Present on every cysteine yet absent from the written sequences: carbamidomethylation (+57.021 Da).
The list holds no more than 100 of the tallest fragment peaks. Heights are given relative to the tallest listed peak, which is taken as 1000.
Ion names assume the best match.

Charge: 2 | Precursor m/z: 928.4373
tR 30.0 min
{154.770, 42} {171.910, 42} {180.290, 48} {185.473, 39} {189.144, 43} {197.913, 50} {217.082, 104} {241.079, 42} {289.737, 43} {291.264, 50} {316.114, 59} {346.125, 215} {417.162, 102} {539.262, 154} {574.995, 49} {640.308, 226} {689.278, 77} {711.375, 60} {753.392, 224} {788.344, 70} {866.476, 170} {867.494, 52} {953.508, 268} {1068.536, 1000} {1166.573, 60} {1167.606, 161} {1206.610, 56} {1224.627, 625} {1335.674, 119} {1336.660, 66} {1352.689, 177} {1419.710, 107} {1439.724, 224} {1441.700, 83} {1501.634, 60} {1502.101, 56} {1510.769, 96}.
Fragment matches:
  1068.54 y9
  1224.63 y11
  953.51 y8
  640.31 y5
  1439.72 y13
  753.39 y6
  346.13 b3
  1352.69 y12
  866.48 y7
  1167.61 y10
  539.26 y4
  1335.67 y12-NH3
  217.08 b2
  417.16 b4
  1510.77 y14
  689.28 b7
  788.34 b8
  316.11 int. DEA
  1206.61 y11-H2O
Possible sequences:
1. TDEASQGVN(deam)SILTSYNR, probability 0.99
Formula: C76H122N22O32
Mass error: +0.3 ppm
Matched intensity: 81%
Bond coverage: 12 of 16
Protein match: aconitate hydratase (acoA3, A0A0D8FRU2)
Residues: 436-452
Residues the ladder does not order: T1-D2, S14-R17

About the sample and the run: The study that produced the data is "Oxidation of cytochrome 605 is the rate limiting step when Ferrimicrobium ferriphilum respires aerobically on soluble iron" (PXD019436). The origin of the sample is Ferrimicrobium acidiphilum DSM 19497. Recorded for this sample: strain: DSM 19497; material: cells. Peptides were generated by digestion with trypsin. Fragmentation was carried out by HCD, with Orbitrap Fusion as the instrument.